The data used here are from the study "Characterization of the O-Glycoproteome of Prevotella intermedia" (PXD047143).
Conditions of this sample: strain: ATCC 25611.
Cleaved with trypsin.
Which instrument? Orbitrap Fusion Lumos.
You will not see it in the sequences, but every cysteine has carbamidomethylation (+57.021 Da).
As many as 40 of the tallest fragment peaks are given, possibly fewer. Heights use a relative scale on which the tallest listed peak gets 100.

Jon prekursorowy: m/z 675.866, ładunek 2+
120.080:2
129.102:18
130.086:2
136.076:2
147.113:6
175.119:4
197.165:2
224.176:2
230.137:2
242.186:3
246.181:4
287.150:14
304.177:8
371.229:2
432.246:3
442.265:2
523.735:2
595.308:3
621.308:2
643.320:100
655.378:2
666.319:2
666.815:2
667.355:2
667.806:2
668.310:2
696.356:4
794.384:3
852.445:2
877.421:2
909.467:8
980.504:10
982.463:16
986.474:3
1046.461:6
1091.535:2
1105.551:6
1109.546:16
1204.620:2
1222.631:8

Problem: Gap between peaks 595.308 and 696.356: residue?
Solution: For a gap of 101.048, the match is threonine (T), with residue mass 101.048.

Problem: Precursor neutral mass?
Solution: 1349.717 Da [(m/z − 1.00728) × 2].

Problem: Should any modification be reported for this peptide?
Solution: No, none.

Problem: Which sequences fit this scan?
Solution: KLEAGGVTYGEVK [0.99]

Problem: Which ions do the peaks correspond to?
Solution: 147.113 = y1; 246.181 = y2; 432.246 = y4; 595.308 = y5; 696.356 = y6; 852.445 = y8; 909.467 = y9; 980.504 = y10; 1109.546 = y11; 1222.631 = y12; 242.186 = b2; 371.229 = b3; 442.265 = b4; 655.378 = b7; 1105.551 = b11; 1204.620 = b12; 129.102 = y1-H2O; 130.086 = y1-NH3; 1091.535 = y11-H2O; 224.176 = b2-H2O; 667.355 = precursor-NH3++; 136.076 = imm. Y

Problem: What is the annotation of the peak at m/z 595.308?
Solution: The m/z 595.308 peak is y5, meaning the last 5 residues (YGEVK), charge 1+.

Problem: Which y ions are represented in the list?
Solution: y1, y2, y4, y5, y6, y8, y9, y10, y11 and y12.

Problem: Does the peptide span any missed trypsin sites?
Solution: Missed sites: 1, after K1.

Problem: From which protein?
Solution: Lipocalin-like domain-containing protein (CLI71_04135, A0A2A6EGU0), residues 85 to 97; number of other genes with the same peptide: 6.